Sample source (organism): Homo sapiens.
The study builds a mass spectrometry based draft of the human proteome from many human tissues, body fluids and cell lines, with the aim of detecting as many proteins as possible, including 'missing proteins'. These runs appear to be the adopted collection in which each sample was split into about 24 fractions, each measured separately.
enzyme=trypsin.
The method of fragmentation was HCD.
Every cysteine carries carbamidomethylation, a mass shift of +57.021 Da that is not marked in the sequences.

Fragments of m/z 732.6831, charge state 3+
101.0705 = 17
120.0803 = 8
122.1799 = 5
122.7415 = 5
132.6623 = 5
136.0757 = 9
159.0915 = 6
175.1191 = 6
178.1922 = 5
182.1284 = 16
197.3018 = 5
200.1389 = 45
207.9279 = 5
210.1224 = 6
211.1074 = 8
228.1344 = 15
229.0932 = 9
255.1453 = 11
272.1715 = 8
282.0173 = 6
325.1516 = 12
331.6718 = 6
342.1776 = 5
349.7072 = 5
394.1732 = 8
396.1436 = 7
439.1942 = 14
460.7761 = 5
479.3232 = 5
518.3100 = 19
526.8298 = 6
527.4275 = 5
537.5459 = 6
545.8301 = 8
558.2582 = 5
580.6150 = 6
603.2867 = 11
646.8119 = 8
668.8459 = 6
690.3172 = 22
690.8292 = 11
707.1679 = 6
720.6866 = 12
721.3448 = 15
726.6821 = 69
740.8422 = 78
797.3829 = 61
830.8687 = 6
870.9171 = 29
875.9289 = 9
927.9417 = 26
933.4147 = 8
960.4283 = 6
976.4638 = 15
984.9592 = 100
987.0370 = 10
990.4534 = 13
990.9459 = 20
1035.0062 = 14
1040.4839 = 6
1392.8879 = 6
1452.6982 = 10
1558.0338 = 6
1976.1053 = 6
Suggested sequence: QVNNFLTSSWRDDDFVPR
Conf.: very strong, 99%
Chemical formula: C97H142N28O31
Bond coverage: 10 of 17
Organism: Homo sapiens
Residues whose order the peaks leave open: Q1-V2, S9-D14, F15-V16
Ions assigned: 101.0705 a1+; 120.0803 F immonium; 159.0915 W immonium; 175.1191 y1+; 200.1389 a2+; 210.1224 b2-H2O+; 211.1074 b2-NH3+; 228.1344 b2+; 229.0932 int(NN); 255.1453 y2-NH3+; 272.1715 y2+; 325.1516 b3-NH3+; 342.1776 b3+; 439.1942 b4-NH3+; 518.3100 y4+; 603.2867 b5+; 646.8119 y10++; 690.3172 y11++; 726.6821 parent-H2O+++; 740.8422 y12++; 797.3829 y13++; 830.8687 b14-H2O++; 870.9171 y14++; 927.9417 y15++; 976.4638 y16-NH3++; 984.9592 y16++